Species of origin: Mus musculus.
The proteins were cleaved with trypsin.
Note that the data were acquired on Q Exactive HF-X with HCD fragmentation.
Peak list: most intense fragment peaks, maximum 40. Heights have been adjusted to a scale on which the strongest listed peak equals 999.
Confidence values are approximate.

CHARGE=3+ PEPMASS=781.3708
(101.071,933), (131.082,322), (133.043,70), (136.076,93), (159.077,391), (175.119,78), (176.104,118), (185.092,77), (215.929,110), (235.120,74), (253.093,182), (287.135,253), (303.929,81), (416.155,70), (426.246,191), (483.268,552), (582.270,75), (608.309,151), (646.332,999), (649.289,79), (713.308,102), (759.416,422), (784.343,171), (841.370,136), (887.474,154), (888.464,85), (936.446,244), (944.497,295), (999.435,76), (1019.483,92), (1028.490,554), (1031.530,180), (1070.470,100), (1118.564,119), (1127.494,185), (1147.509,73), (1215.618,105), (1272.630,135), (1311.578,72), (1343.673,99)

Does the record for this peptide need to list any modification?
No reportable modification.

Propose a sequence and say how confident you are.
SAQPSPHYMAGPSSGQIYGPGPR (firm)

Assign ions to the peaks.
175.119 is y1, 426.246 is y4, 483.268 is y5, 646.332 is y6, 759.416 is y7, 887.474 is y8, 944.497 is y9, 1031.530 is y10, 1118.564 is y11, 1215.618 is y12, 608.309 is y12 2+, 1272.630 is y13, 1343.673 is y14, 936.446 is y18 2+, 1028.490 is y20 2+, 159.077 is b2, 287.135 is b3, 999.435 is b9, 1070.470 is b10, 1127.494 is b11, 1311.578 is b13, 1019.483 is y20-H2O 2+, 131.082 is a2, 185.092 is int PS, 235.120 is int PH, 582.270 is int PSPHY, 713.308 is int PSPHYM, 101.071 is imm Q, 136.076 is imm Y

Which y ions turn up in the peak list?
y1, y4, y5, y6, y7, y8, y9, y10, y11, y12, y13, y14, y18 and y20.

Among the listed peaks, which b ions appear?
b2, b3, b9, b10, b11 and b13.

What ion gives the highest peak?
m/z 646.332 is due to y6, that is, the last 6 residues (YGPGPR), charge 1+.

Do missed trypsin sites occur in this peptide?
There are none.